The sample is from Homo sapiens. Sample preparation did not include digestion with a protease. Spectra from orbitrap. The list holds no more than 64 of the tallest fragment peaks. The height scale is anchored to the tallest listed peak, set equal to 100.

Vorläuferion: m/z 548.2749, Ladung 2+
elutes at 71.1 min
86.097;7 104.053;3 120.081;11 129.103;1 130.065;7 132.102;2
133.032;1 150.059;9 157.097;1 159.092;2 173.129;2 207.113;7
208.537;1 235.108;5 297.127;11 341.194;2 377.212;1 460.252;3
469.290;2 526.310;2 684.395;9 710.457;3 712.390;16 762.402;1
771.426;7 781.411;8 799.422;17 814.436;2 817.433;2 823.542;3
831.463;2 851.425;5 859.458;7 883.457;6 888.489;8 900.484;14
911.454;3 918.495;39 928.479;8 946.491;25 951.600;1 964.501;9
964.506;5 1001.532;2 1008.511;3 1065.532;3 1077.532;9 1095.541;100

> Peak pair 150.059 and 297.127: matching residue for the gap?
The observed gap, 147.068, agrees with the residue mass of phenylalanine (F), 147.068.

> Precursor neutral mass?
1094.535 Da = 2 × (m/z − 1.00728).

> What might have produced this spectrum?
SPRKGWSFM - near certain, 99%

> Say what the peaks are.
ion	m/z
y1	150.06
y2	297.13
y7	911.45
y8	1008.51
b3	341.19
b4	469.29
b5	526.31
b6	712.39
b7	799.42
b8	946.49
b7-18	781.41
b8-18	928.48
a2	157.10
a6	684.40
a7	771.43
a8	918.50
p	1095.54
Imm-M	104.05
Imm-F	120.08
Imm-W	159.09

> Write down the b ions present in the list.
b3, b4, b5, b6, b7 and b8.